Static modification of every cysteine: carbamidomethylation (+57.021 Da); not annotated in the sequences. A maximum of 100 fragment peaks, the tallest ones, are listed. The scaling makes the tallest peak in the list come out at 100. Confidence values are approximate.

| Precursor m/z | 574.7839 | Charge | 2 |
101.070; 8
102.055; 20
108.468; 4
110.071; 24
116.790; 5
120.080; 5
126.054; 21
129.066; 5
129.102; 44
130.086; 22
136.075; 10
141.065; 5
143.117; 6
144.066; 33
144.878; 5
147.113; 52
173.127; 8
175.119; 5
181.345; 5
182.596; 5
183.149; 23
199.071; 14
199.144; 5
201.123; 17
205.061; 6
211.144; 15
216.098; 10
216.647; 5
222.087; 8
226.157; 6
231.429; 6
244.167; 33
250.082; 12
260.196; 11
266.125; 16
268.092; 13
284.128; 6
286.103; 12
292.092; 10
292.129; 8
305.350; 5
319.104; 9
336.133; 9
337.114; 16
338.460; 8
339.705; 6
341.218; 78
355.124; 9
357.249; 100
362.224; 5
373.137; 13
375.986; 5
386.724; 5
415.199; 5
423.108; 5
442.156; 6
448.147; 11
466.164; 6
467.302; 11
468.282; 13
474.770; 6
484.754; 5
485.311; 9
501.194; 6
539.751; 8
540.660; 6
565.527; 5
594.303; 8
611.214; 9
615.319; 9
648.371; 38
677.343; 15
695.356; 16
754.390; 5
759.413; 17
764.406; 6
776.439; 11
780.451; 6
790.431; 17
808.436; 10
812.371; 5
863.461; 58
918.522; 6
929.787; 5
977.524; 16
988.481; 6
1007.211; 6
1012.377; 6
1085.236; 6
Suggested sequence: (ac)-ENSQYQPIK
How sure: 99%
Theoretical neutral mass: 1147.5510 Da
Mass error: +2.0 ppm
Matched intensity: 40%
Precursor neutral mass: 1147.553 Da
Residues whose order the peaks leave open: E1-N2
What each peak is:
mz,ion
101.07,Imm-Q
102.06,Imm-E
129.10,y1-H2O
130.09,y1-NH3
136.08,Imm-Y
144.07,a1
147.11,y1
260.20,y2
268.09,b2-H2O
286.10,b2
355.12,b3-H2O
357.25,y3
373.14,b3
468.28,y4-NH3
485.31,y4
501.19,b4
648.37,y5
863.46,y7

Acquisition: This one is from Homo sapiens. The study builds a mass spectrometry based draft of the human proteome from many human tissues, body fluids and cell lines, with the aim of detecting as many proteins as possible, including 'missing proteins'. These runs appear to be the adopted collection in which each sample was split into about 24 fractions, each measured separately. Enzyme: trypsin. The experiment used HCD for fragmentation.